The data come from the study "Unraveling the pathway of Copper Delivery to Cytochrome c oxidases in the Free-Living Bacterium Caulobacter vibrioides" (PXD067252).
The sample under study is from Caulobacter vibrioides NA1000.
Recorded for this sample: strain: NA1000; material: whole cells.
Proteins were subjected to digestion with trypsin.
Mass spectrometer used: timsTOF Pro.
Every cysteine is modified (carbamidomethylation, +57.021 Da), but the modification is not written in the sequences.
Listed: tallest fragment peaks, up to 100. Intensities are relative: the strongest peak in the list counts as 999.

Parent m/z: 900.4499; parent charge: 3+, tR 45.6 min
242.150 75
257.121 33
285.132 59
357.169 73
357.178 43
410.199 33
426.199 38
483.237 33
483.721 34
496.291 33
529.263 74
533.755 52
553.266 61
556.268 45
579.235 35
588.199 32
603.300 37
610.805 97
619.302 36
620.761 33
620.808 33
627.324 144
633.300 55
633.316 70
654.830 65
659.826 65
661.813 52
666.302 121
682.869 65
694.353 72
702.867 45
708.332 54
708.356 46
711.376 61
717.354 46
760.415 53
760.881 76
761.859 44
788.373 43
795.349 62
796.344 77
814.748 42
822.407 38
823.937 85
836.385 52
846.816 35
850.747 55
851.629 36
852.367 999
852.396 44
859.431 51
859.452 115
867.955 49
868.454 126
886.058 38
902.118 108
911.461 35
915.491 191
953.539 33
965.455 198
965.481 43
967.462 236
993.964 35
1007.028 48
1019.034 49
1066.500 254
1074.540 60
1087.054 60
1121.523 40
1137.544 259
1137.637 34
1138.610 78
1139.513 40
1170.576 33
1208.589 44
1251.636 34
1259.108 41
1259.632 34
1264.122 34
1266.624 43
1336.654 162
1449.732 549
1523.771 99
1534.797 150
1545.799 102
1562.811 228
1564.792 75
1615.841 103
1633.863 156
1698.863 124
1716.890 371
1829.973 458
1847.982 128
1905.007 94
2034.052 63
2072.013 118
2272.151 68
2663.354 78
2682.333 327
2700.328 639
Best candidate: LAGGETVQDHLTNLIATIGENMM(+15.99)VR
Confidence in the match: weak
Close rivals: LAGGETVQDHLTNLIATIGENM(+15.99)MVR (weak)
The site of the modification is ambiguous.
Protein: Elongation factor Ts (tsf, B8GWS2)
Organism: Caulobacter vibrioides
Neutral mass: 2698.328 Da
Ion assignments, assuming the first: y5 (666.302) | y6 (795.349) | y7 (852.367) | y8 (965.455) | y8^2 (483.237) | y9 (1066.500) | y9^2 (533.755) | y10 (1137.544) | y18 (2072.013) | y20 (2272.151) | b3 (242.150) | b6 (529.263) | b13 (1336.654) | b14 (1449.732) | b15 (1562.811) | b16 (1633.863) | b17^2 (867.955) | b18 (1847.982) | b19 (1905.007) | b20 (2034.052) | b21^2 (1074.540) | y7-64 (788.373) | b5-18 (410.199) | b12-17^2 (603.300) | b13-18^2 (659.826) | b15-17 (1545.799) | b16-18 (1615.841) | b17-18 (1716.890) | b17-17^2 (859.452) | b18-18 (1829.973) | b18-18^2 (915.491)